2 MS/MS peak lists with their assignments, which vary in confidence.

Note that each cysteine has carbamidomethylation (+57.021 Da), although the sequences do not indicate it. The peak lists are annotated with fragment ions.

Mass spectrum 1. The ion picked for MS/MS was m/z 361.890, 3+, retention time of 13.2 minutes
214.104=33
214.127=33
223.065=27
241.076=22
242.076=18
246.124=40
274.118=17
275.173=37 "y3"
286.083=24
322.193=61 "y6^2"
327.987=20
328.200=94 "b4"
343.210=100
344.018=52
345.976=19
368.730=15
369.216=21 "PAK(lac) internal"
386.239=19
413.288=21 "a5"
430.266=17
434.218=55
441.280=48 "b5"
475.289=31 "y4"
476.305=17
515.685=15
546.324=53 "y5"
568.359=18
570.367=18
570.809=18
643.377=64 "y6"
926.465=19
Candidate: KGAAIPAK(lac)GAK
Confidence: favoured, 75%

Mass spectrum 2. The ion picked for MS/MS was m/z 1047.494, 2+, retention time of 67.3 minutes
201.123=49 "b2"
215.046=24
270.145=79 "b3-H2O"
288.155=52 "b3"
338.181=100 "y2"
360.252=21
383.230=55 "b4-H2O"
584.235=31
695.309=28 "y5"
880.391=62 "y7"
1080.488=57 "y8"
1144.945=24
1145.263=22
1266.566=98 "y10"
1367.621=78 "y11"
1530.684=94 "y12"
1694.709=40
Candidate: SISLYYTGEK(lac)GQNQDYR
Confidence: probable, 90%
Protein: Nucleolin (NCL, P19338)

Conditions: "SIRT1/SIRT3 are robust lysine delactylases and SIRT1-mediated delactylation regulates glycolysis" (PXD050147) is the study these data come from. The origin of the sample is Homo sapiens. HepG2 cell lysates were digested in solution with trypsin. Peptides were enriched with pan anti-Kla or pan anti-Kac antibody beads in NETN buffer, eluted with 0.1% TFA, and analysed label-free on a Q Exactive HF. Sample conditions: strain: HepG2; material: cells; health: hepatoblastoma; genotype: wild type; extract: lysine lactylation peptide enrichment (pan anti-Kla). Enzyme used for proteolysis: trypsin. The instrument in this experiment was Q Exactive HF; ions were fragmented by HCD.